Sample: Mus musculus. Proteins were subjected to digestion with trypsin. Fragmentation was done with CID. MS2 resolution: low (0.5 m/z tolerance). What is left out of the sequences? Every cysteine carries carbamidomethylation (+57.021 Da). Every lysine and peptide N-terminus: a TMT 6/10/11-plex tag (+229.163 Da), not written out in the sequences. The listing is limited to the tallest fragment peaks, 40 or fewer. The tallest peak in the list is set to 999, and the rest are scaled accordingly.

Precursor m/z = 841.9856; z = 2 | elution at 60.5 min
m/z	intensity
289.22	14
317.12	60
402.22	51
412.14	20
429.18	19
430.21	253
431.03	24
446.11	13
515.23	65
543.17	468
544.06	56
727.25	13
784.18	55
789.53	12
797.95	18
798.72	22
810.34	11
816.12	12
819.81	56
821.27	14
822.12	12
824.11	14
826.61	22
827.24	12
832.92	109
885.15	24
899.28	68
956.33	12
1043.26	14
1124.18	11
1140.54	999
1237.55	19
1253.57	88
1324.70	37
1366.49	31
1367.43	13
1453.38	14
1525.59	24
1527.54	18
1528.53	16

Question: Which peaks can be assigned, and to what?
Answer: y(4) 446.11 | y(7) +PQL 784.18 | y(8) +T 885.15 | y(11) +PSA 1140.54 | y(12) +I 1253.57 | y(13) +L 1366.49 | b(1) +S 317.12 | b(2) +L 430.21 | b(3) +I 543.17 | b(7) 899.28 | b(10) +PQL 1237.55 | b(11) +S 1324.70 | a(2) 402.22 | a(3) 515.23 | precursor-H2O++ 832.92 | b(2) 13C 431.03 | b(3) 13C 544.06 | y(13) 13C 1367.43

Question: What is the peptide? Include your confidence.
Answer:
1) SLIPSATPQLSPSR (0.99)